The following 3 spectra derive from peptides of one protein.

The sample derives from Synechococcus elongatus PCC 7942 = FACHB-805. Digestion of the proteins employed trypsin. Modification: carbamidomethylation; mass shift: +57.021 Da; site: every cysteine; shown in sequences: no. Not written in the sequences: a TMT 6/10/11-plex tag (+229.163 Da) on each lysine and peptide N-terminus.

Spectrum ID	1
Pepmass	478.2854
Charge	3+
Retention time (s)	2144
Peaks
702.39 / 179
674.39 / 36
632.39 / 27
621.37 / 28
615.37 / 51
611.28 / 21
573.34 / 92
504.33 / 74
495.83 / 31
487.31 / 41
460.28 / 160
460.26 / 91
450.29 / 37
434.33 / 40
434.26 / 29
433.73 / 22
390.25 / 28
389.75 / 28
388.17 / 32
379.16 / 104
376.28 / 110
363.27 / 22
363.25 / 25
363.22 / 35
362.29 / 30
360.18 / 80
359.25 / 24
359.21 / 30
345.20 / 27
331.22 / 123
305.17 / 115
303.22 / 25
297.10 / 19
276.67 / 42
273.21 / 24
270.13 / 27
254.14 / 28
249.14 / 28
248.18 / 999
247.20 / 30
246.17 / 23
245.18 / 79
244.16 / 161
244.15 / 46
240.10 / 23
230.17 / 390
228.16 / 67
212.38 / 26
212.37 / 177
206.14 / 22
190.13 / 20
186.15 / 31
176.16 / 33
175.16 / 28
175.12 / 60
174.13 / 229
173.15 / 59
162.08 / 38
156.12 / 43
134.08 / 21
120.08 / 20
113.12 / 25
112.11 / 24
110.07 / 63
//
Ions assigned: 376.28 is y1, 504.33 is y2, 632.39 is y3, 331.22 is b1, 460.26 is b2, 573.34 is b3, 702.39 is b4, 359.25 is y1-NH3, 487.31 is y2-NH3, 244.16 is y2-NH3^2, 615.37 is y3-NH3, 303.22 is a1, 674.39 is a4, 230.17 is tag ion
What it could be:
* TELEVQQK - 99%

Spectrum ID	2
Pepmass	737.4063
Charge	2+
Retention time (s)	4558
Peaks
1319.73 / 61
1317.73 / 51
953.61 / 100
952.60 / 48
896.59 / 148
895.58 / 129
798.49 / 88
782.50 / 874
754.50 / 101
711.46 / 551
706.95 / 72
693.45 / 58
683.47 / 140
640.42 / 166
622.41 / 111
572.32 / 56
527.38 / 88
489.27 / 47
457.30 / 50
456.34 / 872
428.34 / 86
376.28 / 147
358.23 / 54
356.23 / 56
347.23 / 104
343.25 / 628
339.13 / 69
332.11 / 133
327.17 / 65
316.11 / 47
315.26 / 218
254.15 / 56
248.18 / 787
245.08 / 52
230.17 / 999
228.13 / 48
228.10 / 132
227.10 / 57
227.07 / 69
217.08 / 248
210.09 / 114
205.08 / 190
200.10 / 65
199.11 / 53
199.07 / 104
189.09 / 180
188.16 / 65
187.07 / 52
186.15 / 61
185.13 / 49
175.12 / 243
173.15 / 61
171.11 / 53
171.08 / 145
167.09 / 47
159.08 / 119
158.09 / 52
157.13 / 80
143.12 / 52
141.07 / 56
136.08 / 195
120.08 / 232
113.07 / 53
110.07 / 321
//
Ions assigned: 205.08 is y2, 343.25 is b1, 456.34 is b2, 640.42 is b4, 711.46 is b5, 782.50 is b6, 895.58 is b7, 952.60 is b8, 187.07 is y2-H2O, 316.11 is y3-H2O, 622.41 is b4-H2O, 693.45 is b5-H2O, 315.26 is a1, 428.34 is a2, 683.47 is a5, 754.50 is a6, 327.17 is int PSAA, 332.11 is int SED, 230.17 is tag ion
What it could be:
* LLPSAAIGTSEDA - 99%

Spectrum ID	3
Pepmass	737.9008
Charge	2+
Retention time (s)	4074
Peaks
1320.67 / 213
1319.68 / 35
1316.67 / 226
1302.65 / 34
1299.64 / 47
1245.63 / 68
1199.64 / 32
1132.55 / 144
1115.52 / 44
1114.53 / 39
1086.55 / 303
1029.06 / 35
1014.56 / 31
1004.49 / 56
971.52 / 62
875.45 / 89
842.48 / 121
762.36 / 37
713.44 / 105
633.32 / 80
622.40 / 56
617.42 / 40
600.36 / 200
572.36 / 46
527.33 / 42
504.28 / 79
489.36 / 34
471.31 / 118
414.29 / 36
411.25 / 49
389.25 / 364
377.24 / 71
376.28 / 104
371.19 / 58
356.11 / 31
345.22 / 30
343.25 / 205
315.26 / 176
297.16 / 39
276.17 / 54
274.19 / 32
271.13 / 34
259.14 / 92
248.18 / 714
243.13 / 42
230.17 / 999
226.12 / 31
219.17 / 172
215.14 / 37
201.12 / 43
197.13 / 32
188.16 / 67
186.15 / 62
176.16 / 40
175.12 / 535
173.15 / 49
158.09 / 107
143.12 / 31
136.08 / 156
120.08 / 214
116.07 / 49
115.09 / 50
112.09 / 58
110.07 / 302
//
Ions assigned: 175.12 is y1, 276.17 is y2, 389.25 is y3, 504.28 is y4, 633.32 is y5, 762.36 is y6, 875.45 is y7, 1004.49 is y8, 1132.55 is y9, 343.25 is b1, 471.31 is b2, 600.36 is b3, 713.44 is b4, 842.48 is b5, 971.52 is b6, 1086.55 is b7, 1199.64 is b8, 158.09 is y1-NH3, 259.14 is y2-NH3, 1114.53 is y9-H2O, 1115.52 is y9-NH3, 315.26 is a1, 572.36 is a3, 197.13 is int LT-H2O, 215.14 is int LT, 243.13 is int EL, 371.19 is int QEL, 112.09 is imm. R-NH3, 230.17 is tag ion
What it could be:
* IQELEEDLTR - 99%

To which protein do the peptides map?
Lipopolysaccharide assembly protein A domain-containing protein (Synpcc7942_1975, Q31LR4).

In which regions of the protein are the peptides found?
IQELEEDLTR (85-94), TELEVQQK (97-104), LLPSAAIGTSEDA (105-117).

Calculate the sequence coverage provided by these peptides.
The covered part amounts to 31 of 117 residues (26%).